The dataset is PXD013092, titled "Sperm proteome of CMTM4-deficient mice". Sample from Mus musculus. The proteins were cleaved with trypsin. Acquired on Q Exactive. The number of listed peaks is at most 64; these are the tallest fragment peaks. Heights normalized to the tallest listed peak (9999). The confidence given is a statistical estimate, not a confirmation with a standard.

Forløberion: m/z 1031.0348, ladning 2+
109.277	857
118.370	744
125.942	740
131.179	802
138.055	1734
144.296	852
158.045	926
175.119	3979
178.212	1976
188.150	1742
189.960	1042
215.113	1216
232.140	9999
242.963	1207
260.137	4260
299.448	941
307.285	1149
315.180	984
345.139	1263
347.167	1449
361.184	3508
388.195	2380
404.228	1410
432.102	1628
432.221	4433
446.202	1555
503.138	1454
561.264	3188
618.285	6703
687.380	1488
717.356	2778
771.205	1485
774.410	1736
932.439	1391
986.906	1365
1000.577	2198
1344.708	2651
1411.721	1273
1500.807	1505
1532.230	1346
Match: (+144.10)-DTAEGVSQELISAGLVDGR, probability 0.99
Modifications: an iTRAQ 4-plex tag on the N-terminus
Chemical formula: C83[13C]3H145N24[15N]O33
Backbone bonds with an ion: 13 of 18
Fragment annotation: 232.140 -> y2, 618.285 -> b5, 432.221 -> b3, 260.137 -> b1, 175.119 -> y1, 361.184 -> b2, 561.264 -> b4, 717.356 -> b6, 1344.708 -> y13, 1000.577 -> y10, 774.410 -> y8, 1500.807 -> y15, 687.380 -> y7, 347.167 -> y3, 404.228 -> a3, 932.439 -> b8, 345.139 -> int(SQE), 215.113 -> y2-NH3